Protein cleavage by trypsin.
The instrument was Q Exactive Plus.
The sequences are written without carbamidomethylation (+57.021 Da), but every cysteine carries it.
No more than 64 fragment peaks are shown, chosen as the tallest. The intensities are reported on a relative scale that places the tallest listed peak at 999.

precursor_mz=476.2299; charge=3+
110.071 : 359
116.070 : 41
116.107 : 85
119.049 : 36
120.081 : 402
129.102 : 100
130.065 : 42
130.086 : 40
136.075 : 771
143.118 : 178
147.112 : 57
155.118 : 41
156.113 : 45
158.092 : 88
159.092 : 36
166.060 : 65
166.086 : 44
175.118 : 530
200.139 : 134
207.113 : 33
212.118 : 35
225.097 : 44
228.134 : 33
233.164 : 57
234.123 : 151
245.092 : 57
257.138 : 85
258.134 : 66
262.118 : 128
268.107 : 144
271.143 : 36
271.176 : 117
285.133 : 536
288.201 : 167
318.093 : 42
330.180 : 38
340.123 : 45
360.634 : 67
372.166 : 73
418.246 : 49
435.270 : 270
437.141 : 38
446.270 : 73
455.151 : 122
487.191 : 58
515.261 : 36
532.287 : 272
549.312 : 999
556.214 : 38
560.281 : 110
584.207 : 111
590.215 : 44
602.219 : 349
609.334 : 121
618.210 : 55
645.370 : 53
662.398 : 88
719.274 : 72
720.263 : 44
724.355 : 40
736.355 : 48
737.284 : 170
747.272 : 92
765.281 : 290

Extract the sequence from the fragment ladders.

For precursor m/z 476.2299 and charge 3+: neutral mass 1425.668 Da.

y ions: C-terminus first, starting mass water plus a proton (19.018):
y1 175.118: +156.100 = R
y2 288.201: +113.083 = L/I
y3 435.270: +147.069 = F
y4 549.312: +114.042 = N
y5 662.398: +113.086 = L/I
Mass difference, last y ion to MH+: 764.28 = a gap, left open

In the b series, reading runs from the N-terminus and begins at a proton (1.007):
b2 285.133: +284.126 = a gap that may be F + H (this step gives no order)
b3 372.166: +87.033 = S
b4 487.191: +115.025 = D
b5 602.219: +115.028 = D
b6 765.281: +163.062 = Y

Result: [284.126]SDDYLNFLR, incomplete where a mass is shown. I and L are not distinguished.

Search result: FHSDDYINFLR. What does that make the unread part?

FH accounts for the 284.126 gap (calc. 284.127).
Calculated mass 1425.668 Da; observed 1425.668 Da.

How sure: very strong, 99%
Interpreted peaks:
175.118,y1
288.201,y2
435.270,y3
549.312,y4
662.398,y5
285.133,b2
372.166,b3
487.191,b4
602.219,b5
765.281,b6
158.092,y1-NH3
271.176,y2-NH3
418.246,y3-NH3
532.287,y4-NH3
645.370,y5-NH3
584.207,b5-H2O
747.272,b6-H2O
257.138,a2
737.284,a6
200.139,internal-IN-CO
225.097,internal-HS
228.134,internal-IN
234.123,internal-NF-CO
262.118,internal-NF
318.093,internal-SDD
340.123,internal-HSD
455.151,internal-HSDD
110.071,imm(H)
120.081,imm(F)
136.075,imm(Y)